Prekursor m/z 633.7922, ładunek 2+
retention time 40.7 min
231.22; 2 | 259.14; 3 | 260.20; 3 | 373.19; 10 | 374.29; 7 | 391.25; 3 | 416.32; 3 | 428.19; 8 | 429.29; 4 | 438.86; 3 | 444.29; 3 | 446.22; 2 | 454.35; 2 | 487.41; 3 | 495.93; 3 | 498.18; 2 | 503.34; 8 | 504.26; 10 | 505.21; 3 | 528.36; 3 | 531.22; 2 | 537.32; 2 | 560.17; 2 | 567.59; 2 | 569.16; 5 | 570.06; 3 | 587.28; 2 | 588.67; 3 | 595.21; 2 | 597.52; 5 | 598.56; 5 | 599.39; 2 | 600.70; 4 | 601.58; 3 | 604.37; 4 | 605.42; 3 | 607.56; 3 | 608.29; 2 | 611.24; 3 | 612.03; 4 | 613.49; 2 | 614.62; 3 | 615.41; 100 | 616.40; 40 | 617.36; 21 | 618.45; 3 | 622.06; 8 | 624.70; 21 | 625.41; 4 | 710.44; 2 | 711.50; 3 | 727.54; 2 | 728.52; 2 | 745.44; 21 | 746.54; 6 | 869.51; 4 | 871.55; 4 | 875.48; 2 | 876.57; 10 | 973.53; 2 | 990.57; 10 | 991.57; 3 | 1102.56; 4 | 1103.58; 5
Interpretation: EFNMQNENLK - 99%
Modified residues: none
Monoisotopic mass: 1265.5710 Da
Mass error: -0.9 ppm
Intensity explained: 35%
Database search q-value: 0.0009
Protein match: Chromosome partition protein Smc (smc, A0AB74R098)
Location: 443-452
Stretches of unproven order: E1-F2, E7-K10
Explained peaks:
mz,ion
259.14,b2-H2O
373.19,b3-H2O
391.25,b3
438.86,y7^2
495.93,y8^2
503.34,y4
504.26,b4-H2O
617.36,y5
618.45,y5 iso1
624.70,prec-H2O^2
745.44,y6
746.54,y6 iso1
875.48,b7-H2O
876.57,y7
973.53,y8-NH3
990.57,y8
991.57,y8 iso1
1102.56,b9-H2O
1103.58,b9-NH3

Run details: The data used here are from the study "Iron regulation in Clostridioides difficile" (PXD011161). The sample comes from Clostridioides difficile 050-P50-2011. Conditions of this sample: material: cells (cytoplasmic proteome); genotype: wild type; treatment: high iron; dose: 15 µM iron; time: exponential growth phase; medium: Clostridium difficile minimal medium (CDMM). Peptides were generated by digestion with trypsin. Acquisition: CID on LTQ Orbitrap Elite. Fragment tolerance: 0.5 m/z.